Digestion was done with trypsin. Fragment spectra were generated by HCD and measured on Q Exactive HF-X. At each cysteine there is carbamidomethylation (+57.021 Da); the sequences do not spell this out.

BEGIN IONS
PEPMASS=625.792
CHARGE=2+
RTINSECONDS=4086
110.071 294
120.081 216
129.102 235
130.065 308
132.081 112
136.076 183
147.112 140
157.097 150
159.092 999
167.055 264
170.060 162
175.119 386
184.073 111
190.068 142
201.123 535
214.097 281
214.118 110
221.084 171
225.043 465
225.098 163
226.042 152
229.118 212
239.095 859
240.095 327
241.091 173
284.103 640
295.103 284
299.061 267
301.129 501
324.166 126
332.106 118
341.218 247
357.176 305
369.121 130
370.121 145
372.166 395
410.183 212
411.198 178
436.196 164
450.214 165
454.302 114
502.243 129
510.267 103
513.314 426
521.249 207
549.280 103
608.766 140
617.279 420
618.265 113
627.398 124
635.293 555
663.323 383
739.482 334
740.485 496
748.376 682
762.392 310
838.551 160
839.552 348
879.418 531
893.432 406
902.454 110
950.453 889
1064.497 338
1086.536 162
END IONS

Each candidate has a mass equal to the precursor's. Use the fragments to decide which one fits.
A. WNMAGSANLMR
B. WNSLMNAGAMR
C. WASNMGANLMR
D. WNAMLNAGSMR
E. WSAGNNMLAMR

D, WNAMLNAGSMR. Totals of matched b and y ions: 5 for A, 4 for B, 2 for C, 10 for D and 2 for E.

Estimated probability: 99%
Peak labels: 159.092 (Imm-W), 950.453 (y9), 748.376 (y7), 284.103 (b2-17), 635.293 (y6), 879.418 (y8), 301.129 (b2), 617.279 (p-17^2), 372.166 (b3), 175.119 (y1), 1064.497 (y10), 521.249 (y5), 450.214 (y4), 618.265 (y6-17)
Likely interfering peptide: DLQMVNITCR [z=2] - 229.118 (b2), 357.176 (b3), 436.196 (y3), 549.280 (y4), 663.323 (y5), 762.392 (y6), 893.432 (y7)